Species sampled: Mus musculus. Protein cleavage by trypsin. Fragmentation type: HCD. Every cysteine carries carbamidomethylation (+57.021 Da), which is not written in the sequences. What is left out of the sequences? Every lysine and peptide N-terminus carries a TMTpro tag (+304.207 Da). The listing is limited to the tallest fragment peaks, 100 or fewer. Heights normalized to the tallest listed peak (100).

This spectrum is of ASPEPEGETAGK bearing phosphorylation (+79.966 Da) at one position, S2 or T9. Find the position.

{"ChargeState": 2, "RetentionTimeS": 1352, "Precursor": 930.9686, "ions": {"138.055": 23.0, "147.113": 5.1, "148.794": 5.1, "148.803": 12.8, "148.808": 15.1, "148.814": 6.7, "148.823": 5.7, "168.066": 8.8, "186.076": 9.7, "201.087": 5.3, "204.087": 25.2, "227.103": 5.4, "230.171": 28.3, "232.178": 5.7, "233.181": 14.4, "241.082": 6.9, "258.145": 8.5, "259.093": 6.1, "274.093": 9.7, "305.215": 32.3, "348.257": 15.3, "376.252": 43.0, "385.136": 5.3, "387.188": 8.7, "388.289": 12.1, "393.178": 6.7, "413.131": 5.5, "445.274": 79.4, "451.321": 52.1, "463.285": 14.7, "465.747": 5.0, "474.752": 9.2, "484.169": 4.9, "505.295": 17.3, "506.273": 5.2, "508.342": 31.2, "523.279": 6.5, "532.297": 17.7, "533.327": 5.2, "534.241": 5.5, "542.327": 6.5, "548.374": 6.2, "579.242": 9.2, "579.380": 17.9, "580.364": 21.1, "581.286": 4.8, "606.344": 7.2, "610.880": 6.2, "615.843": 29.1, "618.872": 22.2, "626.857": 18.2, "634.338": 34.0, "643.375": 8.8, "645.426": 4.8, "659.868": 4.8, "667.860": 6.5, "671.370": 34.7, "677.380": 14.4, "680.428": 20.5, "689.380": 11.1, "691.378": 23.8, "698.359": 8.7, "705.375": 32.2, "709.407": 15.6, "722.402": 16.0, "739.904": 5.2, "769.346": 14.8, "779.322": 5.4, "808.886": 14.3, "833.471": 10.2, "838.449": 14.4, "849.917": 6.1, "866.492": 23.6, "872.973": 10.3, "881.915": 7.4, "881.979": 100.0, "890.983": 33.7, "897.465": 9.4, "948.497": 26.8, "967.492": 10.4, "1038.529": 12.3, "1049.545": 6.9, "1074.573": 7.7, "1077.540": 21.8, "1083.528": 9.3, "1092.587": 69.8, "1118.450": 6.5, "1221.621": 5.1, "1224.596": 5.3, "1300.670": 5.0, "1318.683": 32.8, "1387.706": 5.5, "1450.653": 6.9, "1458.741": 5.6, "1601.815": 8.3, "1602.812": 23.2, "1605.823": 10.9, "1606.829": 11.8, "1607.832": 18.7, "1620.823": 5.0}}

Position of the modification: S2. Written out: AS[+79.9663]PEPEGETAGK. When tested against y6 at 866.492, y8 at 1092.587 and y10 at 1318.683, the placement at S2 holds and the placement at T9 does not.

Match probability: 99%
Marked peaks: prec-H3PO4 2+ 881.979 | b2-H3PO4 445.274 | y8 1092.587 | y1 451.321 | b1 376.252 | b4-H3PO4 671.370 | y10 1318.683 | cleaved tag 305.215 | y2 508.342 | y6 866.492 | y4 680.428 | y3 579.380 | a1 348.257 | b4 769.346 | b6-H3PO4 897.465 | b8-H3PO4 1083.528 | y8-H2O 1074.573 | b3-H3PO4 542.327 | y11-H3PO4 1387.706 | y9 1221.621 | y10-H2O 1300.670